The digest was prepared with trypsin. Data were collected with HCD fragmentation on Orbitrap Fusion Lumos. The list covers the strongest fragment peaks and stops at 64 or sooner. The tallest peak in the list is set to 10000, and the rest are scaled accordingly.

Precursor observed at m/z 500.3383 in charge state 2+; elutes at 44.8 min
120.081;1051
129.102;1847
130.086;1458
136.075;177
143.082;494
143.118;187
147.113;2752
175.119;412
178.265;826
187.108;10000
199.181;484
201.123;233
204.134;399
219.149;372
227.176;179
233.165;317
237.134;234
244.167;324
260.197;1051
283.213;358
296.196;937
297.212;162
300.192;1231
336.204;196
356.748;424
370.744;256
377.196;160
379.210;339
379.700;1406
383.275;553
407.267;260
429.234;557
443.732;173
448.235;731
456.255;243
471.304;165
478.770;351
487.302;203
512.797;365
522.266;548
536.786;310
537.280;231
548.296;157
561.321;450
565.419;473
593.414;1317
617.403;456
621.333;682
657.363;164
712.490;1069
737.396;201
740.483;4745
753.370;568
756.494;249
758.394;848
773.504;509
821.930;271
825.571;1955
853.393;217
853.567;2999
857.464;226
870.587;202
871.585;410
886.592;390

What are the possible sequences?
  IIRPIFLK - confident, 98%

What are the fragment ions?
- y(1) +K, 147.113
- y(2) +L, 260.197
- y(3) +F, 407.267
- y(5) +PI, 617.403
- y(6) +R, 773.504
- y(7) +I, 886.592
- b(2) +II, 227.176
- b(3) +R, 383.275
- b(5) +PI, 593.414
- b(5)++, 297.212
- b(6) +F, 740.483
- b(6)++, 370.744
- b(7) +L, 853.567
- y(1)-H2O, 129.102
- y(1)-NH3, 130.086
- a(2), 199.181
- a(5), 565.419
- a(6), 712.490
- a(7), 825.571
- immonium F, 120.081

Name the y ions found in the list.
y1, y2, y3, y5, y6 and y7.

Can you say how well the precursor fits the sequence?
Using the theoretical m/z of 500.3393, one obtains an error of -2.0 ppm.

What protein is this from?
Receptor expression-enhancing protein (Reep5, G3X8R0), residues 140 to 147; number of other genes with the same peptide: 1.